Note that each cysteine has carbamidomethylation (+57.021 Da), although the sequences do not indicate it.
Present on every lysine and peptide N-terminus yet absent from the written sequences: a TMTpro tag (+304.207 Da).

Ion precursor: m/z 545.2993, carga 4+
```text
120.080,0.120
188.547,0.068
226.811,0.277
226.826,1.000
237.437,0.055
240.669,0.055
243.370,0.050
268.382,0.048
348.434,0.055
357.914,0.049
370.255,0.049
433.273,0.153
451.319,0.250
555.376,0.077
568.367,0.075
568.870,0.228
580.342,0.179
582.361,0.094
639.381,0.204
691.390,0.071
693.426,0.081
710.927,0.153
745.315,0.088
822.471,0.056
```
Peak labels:
451.319	y1
582.361	y2
639.381	y3
433.273	b1
580.342	b2
693.426	b3
822.471	b4
120.080	F immonium
Matches:
  QFIEGFEDGIVGMK (confidence 99%)
Modifications: only the fixed ones | Calculated mass: 2177.1688 Da | Error: -0.3 ppm | Share of listed intensity explained: 32% | Backbone bonds with an ion: 7 of 13 | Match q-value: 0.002 | Organism: Bdellovibrio bacteriovorus | Measured neutral mass: 2177.168 Da

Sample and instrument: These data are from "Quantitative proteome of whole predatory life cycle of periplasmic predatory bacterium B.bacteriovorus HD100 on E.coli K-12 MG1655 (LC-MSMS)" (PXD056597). The material is from Bdellovibrio bacteriovorus HD100. Protease for the digest: trypsin. Spectra were acquired on Orbitrap Fusion Lumos.